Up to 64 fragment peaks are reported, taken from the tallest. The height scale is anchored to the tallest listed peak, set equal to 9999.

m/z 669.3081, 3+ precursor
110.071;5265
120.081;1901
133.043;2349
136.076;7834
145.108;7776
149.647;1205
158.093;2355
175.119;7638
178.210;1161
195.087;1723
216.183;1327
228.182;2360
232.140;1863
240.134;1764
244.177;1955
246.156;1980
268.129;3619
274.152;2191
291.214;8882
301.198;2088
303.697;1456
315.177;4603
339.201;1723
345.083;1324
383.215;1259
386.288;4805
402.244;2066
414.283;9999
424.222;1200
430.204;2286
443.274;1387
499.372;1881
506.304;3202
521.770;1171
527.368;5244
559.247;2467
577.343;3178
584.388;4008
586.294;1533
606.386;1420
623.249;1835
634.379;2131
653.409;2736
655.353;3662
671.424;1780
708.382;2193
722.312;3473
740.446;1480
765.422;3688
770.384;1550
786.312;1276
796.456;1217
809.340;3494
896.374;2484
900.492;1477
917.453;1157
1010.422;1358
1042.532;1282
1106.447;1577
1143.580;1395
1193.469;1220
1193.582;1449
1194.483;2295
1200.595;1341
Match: [+144.1021]-VGLIGSC[+57.0215]TNSSYEDM[+15.9949]GR
Estimated probability: 0.99
Mods: an iTRAQ 4-plex tag on the N-terminus, carbamidomethylation on C7 and oxidation on M15; Formula: C78[13C]3H132N23[15N]O31S2; Monoisotopic mass: 2004.9003 Da; Intensity explained: 52%; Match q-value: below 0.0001; Neutral mass: 2004.902 Da
Peaks accounted for: 175.119 y1+, 232.140 y2+, 623.249 y5+, 786.312 y6+, 244.177 b1+, 301.198 b2+, 414.283 b3+, 527.368 b4+, 584.388 b5+, 671.424 b6+, 158.093 y1-NH3+, 315.177 y3-CH4SO+, 430.204 y4-CH4SO+, 559.247 y5-CH4SO+, 722.312 y6-CH4SO+, 809.340 y7-CH4SO+, 896.374 y8-CH4SO+, 1010.422 y9-CH4SO+, 653.409 b6-H2O+, 216.183 a1+, 386.288 a3+, 499.372 a4+, 133.043 immonium C(cam), 136.076 immonium Y, 145.108 intact tag

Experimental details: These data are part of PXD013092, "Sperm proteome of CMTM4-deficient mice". Source species: Mus musculus. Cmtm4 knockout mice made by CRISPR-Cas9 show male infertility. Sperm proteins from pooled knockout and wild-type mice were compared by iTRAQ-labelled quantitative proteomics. Recorded for this sample: material: sperm; itraq mix: Cmtm4 knockout and wild type. Proteins were digested with trypsin. Recorded on Q Exactive.